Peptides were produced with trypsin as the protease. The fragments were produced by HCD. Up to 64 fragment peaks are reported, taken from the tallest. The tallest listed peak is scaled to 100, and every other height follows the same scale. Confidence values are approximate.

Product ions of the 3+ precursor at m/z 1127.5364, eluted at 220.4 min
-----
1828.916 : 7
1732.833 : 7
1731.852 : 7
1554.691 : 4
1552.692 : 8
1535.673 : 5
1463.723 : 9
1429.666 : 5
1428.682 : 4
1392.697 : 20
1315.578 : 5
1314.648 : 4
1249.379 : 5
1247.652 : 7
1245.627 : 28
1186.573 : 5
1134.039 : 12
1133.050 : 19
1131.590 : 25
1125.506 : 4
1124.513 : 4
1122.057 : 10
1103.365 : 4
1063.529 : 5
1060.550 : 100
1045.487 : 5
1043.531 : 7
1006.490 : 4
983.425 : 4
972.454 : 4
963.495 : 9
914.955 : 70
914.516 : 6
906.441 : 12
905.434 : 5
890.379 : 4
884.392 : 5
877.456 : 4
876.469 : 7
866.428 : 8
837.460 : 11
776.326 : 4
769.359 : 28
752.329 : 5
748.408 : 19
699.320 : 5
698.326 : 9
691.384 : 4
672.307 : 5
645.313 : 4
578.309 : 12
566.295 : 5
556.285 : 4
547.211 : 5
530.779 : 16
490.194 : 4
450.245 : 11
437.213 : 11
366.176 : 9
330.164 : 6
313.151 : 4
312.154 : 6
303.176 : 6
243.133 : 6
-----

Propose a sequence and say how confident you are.
LESVSFNQTGPYNDPPGNAFNAPSQGLQFQR (confidence 0.99)

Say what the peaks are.
mz,ion
243.133,b2+
303.176,y2+
312.154,b3-H2O+
313.151,int. PSQ
330.164,b3+
366.176,int. PPGN
437.213,int. PPGNA
450.245,y3+
490.194,int. PYND
530.779,y9++
566.295,y10++
578.309,y4+
645.313,b6-H2O+
691.384,y5+
748.408,y6+
866.428,y16++
876.469,y7+
905.434,b8+
906.441,y17-NH3++
914.955,y17++
963.495,y8+
972.454,y18++
1006.490,b9+
1043.531,y9-NH3+
1045.487,b10-H2O+
1060.550,y9+
1131.590,y10+
1245.627,y11+
1392.697,y12+
1463.723,y13+
1535.673,b14-NH3+
1552.692,b14+
1731.852,y16+
1828.916,y17+

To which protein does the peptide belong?
Pre-mRNA cleavage complex 2 protein Pcf11 (PCF11, O94913), residues 1124 to 1154.

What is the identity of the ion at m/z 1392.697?
m/z 1392.697 is identified as y12+, representing the last 12 residues (FNAPSQGLQFQR), charge 1+.

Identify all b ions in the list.
b2, b3, b8, b9 and b14.